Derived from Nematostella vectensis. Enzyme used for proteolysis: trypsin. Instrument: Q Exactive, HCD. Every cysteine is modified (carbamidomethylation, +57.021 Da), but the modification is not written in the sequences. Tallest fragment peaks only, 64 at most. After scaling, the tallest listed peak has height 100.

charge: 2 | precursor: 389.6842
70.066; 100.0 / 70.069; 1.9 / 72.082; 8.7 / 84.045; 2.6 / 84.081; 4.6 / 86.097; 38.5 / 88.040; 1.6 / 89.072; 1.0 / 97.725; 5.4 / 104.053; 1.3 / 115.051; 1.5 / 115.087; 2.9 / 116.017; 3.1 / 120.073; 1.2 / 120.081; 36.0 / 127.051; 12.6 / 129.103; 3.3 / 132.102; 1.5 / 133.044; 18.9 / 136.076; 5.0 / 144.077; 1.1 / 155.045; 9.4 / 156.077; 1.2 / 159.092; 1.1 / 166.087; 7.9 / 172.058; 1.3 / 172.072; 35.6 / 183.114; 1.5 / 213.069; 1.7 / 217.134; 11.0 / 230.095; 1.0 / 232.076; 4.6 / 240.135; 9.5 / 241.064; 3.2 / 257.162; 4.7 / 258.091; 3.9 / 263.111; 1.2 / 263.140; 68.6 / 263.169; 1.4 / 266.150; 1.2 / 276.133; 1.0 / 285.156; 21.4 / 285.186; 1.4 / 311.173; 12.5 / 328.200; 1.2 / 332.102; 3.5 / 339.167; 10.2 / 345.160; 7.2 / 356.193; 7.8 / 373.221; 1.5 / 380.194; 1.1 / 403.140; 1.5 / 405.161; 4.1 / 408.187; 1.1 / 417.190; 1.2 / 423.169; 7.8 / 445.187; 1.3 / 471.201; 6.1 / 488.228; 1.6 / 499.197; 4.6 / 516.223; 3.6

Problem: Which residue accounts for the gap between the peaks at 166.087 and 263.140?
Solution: Spacing 97.053 -> proline (P), residue mass 97.053.

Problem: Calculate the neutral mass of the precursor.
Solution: 777.354 Da, where the mass equals 2 times (m/z − 1.00728).

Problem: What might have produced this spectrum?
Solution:
#1 GNLACPF, probability 90%

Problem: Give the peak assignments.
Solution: 70.066 imm P, 86.097 imm L/I, 120.081 imm F, 133.044 imm C(cam), 144.077 a2, 155.045 b2-NH3, 166.087 y1, 172.072 b2, 230.095 CP-CO internal, 232.076 AC internal, 257.162 a3, 258.091 CP internal, 263.140 y2, 285.156 b3, 328.200 a4, 339.167 b4-NH3, 345.160 LAC internal, 356.193 b4, 405.161 y3-H2O, 423.169 y3, 488.228 a5, 499.197 b5-NH3, 516.223 b5